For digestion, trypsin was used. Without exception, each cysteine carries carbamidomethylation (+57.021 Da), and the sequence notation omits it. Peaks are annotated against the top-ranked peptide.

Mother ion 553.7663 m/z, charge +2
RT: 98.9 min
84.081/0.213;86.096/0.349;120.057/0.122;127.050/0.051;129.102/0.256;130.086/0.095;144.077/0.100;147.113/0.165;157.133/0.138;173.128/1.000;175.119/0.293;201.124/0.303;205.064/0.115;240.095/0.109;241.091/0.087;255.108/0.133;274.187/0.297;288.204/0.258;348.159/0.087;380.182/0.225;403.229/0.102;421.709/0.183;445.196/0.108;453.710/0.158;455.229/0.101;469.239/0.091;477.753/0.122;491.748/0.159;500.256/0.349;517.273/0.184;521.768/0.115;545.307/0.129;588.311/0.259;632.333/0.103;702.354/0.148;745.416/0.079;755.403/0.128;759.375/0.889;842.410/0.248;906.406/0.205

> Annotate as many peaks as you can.
- 175.119: y_1
- 274.187: y_2
- 403.229: y_3
- 517.273: y_4
- 588.311: y_5
- 702.354: y_6
- 759.375: y_7
- 906.406: y_8
- 453.710: y_8^2
- 201.124: b_2
- 348.159: b_3
- 842.410: y_8-64
- 421.709: y_8-64^2
- 445.196: y_8-17^2
- 455.229: b_5-64
- 173.128: a_2
- 521.768: parent-64^2
- 205.064: int(M(ox)G)
- 86.096: imm L/I

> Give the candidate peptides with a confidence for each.
SLM(ox)GNANEVR 0.99

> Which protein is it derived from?
Cag pathogenicity island protein (HP0526, Q75XQ3, Helicobacter pylori), residues 19 to 28 (not unique: other genes encoding it, 8).